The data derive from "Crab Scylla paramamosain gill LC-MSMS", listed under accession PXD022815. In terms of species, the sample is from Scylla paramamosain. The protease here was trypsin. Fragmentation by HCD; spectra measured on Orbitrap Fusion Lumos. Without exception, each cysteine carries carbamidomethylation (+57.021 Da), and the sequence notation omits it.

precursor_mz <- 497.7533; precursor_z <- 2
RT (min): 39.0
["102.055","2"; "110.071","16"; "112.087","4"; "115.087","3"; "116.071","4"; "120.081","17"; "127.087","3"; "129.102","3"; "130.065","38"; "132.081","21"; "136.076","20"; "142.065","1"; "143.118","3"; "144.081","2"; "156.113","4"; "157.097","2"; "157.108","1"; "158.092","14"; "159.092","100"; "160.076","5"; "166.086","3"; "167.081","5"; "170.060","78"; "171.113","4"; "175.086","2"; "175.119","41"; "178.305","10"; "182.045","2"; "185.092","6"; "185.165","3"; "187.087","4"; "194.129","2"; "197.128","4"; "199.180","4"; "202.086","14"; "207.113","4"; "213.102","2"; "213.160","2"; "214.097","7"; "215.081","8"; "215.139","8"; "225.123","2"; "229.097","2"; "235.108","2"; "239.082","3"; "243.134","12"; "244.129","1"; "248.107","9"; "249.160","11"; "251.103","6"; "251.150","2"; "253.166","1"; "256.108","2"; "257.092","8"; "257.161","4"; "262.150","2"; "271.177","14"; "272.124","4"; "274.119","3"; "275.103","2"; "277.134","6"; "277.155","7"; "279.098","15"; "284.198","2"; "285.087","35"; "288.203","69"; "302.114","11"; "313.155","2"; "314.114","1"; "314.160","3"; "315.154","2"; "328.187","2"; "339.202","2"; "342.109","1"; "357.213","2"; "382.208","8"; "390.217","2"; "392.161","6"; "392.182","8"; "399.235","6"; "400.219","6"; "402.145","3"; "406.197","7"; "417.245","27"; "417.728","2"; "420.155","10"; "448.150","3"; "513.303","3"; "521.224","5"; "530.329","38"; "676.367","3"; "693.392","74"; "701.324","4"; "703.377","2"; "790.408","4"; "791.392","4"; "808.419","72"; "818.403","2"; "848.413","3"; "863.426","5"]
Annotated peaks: 175.119 y1, 288.203 y2, 417.245 y3, 530.329 y4, 693.392 y5, 808.419 y6, 302.114 b2, 157.108 y1-H2O, 158.092 y1-NH3, 271.177 y2-NH3, 399.235 y3-H2O, 400.219 y3-NH3, 513.303 y4-NH3, 676.367 y5-NH3, 790.408 y6-H2O, 791.392 y6-NH3, 274.119 a2, 215.139 IE-CO internal, 225.123 IE-H2O internal, 243.134 IE internal, 249.160 YI-CO internal, 251.103 DY-CO internal, 277.155 YI internal, 279.098 DY internal, 392.182 DYI internal, 406.197 YIE internal, 521.224 DYIE internal, 102.055 immonium E, 112.087 immonium R-NH3, 136.076 immonium Y, 159.092 immonium W
Candidates:
  WDYIEIR (99%)
PTMs: none
Elemental formula: C47H67N11O13
Monoisotopic mass: 993.4920 Da
Error: +0.1 ppm
Share of listed intensity explained: 58%
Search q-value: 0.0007
Protein's organism: Scylla paramamosain
Order not shown by the fragments: none